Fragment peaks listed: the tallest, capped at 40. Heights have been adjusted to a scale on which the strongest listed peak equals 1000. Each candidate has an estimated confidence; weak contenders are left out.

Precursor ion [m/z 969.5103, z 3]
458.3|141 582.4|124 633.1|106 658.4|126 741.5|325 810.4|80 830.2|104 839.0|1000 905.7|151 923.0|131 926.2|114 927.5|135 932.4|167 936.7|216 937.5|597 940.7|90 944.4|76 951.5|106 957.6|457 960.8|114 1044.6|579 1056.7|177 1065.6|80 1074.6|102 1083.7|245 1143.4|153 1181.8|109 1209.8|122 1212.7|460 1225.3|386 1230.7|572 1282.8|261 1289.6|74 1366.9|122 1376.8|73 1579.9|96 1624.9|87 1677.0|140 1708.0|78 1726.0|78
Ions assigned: 839.0 y13++ | 1044.6 y7 | 1230.7 b10 | 1212.7 b10-H2O | 957.6 y6 | 1225.3 y21++ | 741.5 b5 | 1282.8 y9 | 1083.7 y18++ | 1056.7 b8 | 932.4 b16++ | 458.3 b2 | 1677.0 y13 | 927.5 b7 | 923.0 b16-H2O++ | 1209.8 b21++ | 926.2 y15++ | 1181.8 y8 | 830.2 y13-H2O++ | 1074.6 y18-H2O++ | 1579.9 y12 | 1624.9 b14 | 810.4 b6-H2O | 1708.0 b15-H2O | 1726.0 b15 | 1289.6 y22++
Proposed sequence: [TMT6plex]-VEPADSVESSPPSITHSPQNELK[TMT6plex] (very high, 99%)
PTMs: a TMT 6/10/11-plex tag on the N-terminus and a TMT 6/10/11-plex tag on K23 | Molecular formula: C120[13C]8H206N30[15N]2O44 | Error: +0.5 ppm | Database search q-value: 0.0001 | Measured neutral mass: 2905.509 Da | Order not shown by the fragments: P3-D5, S6-V7, P12-I14, P18-E21, L22-K23

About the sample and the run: The sample was prepared from Homo sapiens. Sample conditions: run type: fraction series; strain: Jurkat; material: cells; health: T-cell acute lymphoblastic leukemia cell line; time: 4 hours; tmt channels: vehicle (DMSO) x3, ALV1 1 µM, ALV2 1 µM; fraction: 12. Peptides were produced with trypsin as the protease. Setup: Orbitrap Fusion Lumos, CID. The fragment scans are low resolution (about ±0.5 m/z).